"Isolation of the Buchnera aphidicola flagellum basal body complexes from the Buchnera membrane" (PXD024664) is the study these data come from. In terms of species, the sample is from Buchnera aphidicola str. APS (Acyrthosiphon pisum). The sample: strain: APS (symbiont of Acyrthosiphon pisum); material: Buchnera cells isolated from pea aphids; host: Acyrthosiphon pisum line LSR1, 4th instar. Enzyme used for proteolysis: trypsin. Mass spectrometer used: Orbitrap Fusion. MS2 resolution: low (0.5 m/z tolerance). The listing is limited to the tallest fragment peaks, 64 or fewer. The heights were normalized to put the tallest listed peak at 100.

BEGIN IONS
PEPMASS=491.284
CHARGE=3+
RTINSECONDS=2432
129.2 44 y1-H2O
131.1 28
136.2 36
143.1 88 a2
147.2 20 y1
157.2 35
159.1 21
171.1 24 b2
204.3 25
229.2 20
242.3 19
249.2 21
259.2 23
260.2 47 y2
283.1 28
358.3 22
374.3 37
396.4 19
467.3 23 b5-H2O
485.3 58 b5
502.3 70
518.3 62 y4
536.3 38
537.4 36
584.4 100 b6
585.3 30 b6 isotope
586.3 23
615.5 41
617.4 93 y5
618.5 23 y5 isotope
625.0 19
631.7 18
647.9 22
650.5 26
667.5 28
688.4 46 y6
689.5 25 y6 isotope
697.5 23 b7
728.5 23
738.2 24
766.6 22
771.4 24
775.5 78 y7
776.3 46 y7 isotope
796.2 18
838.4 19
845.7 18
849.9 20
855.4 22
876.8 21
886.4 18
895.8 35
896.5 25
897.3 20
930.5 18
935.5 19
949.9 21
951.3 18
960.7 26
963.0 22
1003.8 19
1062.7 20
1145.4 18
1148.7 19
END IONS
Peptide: GIDKAVISAVEELK 0.99
Explained intensity: 42%
Cleavages seen: 9 of 13
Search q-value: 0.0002
Protein match: Chaperonin GroEL (groEL, P25750)
Protein positions: 119-132
Order not shown by the fragments: G1-I2, D3-A5